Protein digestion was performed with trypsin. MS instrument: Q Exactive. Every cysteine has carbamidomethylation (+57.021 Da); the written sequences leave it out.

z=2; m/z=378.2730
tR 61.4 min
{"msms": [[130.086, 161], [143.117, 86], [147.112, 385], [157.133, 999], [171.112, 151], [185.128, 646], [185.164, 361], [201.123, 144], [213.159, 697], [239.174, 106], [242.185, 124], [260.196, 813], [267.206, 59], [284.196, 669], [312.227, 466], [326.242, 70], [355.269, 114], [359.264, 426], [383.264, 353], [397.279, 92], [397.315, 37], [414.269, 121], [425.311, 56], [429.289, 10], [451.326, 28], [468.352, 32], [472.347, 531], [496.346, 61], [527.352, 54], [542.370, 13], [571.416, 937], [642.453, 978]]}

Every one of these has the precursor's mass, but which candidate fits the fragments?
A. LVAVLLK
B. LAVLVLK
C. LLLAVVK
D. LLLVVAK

Choice B, LAVLVLK.

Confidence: 99%
Fragment matches:
| m/z | ion |
|---|---|
| 157.13 | a2 |
| 642.45 | y6 |
| 571.42 | y5 |
| 260.20 | y2 |
| 213.16 | int. VL |
| 284.20 | b3 |
| 185.13 | b2 |
| 472.35 | y4 |
| 312.23 | int. VLV |
| 359.26 | y3 |
| 147.11 | y1 |
| 185.16 | int. VL-CO |
| 383.26 | int. AVLV |
| 130.09 | y1-NH3 |
| 171.11 | int. AV |
| 242.19 | y2-H2O |
| 397.28 | b4 |
| 143.12 | int. AV-CO |
| 326.24 | int. LVL |
| 496.35 | b5 |
| 425.31 | int. VLVL |
| 468.35 | a5 |